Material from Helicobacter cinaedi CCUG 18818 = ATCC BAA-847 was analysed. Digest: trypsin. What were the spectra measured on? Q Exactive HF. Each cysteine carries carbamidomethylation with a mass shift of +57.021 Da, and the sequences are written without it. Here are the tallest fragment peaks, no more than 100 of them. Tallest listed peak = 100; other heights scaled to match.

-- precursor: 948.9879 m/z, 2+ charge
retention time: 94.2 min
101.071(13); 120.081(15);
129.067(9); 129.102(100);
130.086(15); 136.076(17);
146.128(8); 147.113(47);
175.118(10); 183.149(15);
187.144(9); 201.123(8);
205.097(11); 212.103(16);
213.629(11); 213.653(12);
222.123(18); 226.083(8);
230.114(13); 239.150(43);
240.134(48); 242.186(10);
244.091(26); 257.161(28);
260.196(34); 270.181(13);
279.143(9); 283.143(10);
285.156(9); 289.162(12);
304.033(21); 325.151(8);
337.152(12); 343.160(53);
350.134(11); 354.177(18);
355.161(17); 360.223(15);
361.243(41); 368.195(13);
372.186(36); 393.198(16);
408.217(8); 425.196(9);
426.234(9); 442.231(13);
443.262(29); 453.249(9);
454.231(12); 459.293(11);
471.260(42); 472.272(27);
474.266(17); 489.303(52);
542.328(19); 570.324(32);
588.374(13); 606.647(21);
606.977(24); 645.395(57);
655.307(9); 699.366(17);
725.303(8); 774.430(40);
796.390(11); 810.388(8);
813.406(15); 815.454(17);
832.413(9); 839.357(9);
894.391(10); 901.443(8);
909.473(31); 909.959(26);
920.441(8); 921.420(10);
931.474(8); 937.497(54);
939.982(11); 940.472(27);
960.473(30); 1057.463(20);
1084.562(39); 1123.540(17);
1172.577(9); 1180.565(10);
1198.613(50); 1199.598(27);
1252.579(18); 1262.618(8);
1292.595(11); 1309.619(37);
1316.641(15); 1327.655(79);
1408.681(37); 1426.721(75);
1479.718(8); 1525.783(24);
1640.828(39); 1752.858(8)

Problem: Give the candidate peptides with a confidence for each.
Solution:
#1 KQDVVENFYEGVQTLK [0.99]

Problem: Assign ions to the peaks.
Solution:
  101.071 imm. Q
  120.081 imm. F
  129.102 y1-H2O
  130.086 y1-NH3
  136.076 imm. Y
  147.113 y1
  212.103 internal QT-H2O
  230.114 internal QT
  239.150 b2-H2O
  240.134 b2-NH3
  242.186 y2-H2O
  244.091 internal QD
  257.161 b2
  260.196 y2
  285.156 internal GVQ
  343.160 internal QDV
  350.134 internal YEG
  354.177 b3-H2O
  355.161 b3-NH3
  361.243 y3
  372.186 b3
  442.231 internal QDVV
  443.262 a4
  453.249 b4-H2O
  454.231 b4-NH3
  471.260 b4
  472.272 y4-NH3
  489.303 y4
  542.328 a5
  570.324 b5
  588.374 y5
  645.395 y6
  655.307 b11^2
  699.366 b6
  774.430 y7
  796.390 b7-NH3
  810.388 b14-H2O^2
  813.406 b7
  937.497 y8
  939.982 p-H2O^2
  940.472 p-NH3^2
  960.473 b8
  1084.562 y9
  1123.540 b9
  1198.613 y10
  1252.579 b10
  1292.595 b11-NH3
  1309.619 b11
  1327.655 y11
  1408.681 b12
  1426.721 y12
  1525.783 y13
  1640.828 y14

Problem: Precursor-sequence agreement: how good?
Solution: We calculate m/z 948.9887, so the error is -0.9 ppm.

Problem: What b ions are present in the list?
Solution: b2, b3, b4, b5, b6, b7, b8, b9, b10, b11 and b12.

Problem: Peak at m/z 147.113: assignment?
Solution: The peak at m/z 147.113 is the ion y1, which here means the last residue (K), charge 1+.